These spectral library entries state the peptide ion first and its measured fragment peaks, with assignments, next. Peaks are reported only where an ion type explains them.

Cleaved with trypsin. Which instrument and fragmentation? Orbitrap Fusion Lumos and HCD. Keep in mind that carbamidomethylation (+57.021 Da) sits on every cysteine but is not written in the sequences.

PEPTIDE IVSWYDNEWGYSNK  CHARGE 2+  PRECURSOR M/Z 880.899
129.102,26.7[y1-H2O]  136.076,27.7[immonium Y]  147.113,15.6[y1]
159.092,38.3[immonium W]  185.165,100.0[a2]  213.160,44.9[b2]
246.124,40.7[internal SW-CO]  261.157,13.1[y2]  274.119,49.1[internal SW]
282.182,13.7[b3-H2O]  300.193,21.2[b3]  348.189,36.9[y3]
511.253,16.1[y4]  568.274,39.7[y5]  754.352,33.4[y6]
997.438,18.3[y8]  1112.465,37.2[y9]  1275.528,43.9[y10]
1548.638,14.2[y12]
How sure: 99%

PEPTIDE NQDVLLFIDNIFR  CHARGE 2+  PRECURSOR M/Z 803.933
120.081,7.7[immonium F]  175.119,14.6[y1]  226.083,34.8[b2-NH3]
243.110,67.4[b2]  244.093,7.2[internal QD]  322.188,9.7[y2]
328.188,8.0[internal DVL]  341.110,22.5[b3-NH3]  343.162,10.0[internal QDV]
358.137,99.4[b3]  429.210,14.8[a4]  440.179,16.6[b4-NH3]
457.206,40.8[b4]  542.296,5.9[a5]  549.316,39.7[y4]
553.263,9.9[b5-NH3]  570.290,15.9[b5]  664.343,27.2[y5]
683.375,5.8[b6]  777.427,45.0[y6]  924.495,100.0[y7]
1037.580,83.0[y8]  1150.664,77.5[y9]  1249.731,19.2[y10]
1364.759,23.8[y11]  1365.763,24.5[y11+i]
How sure: 99%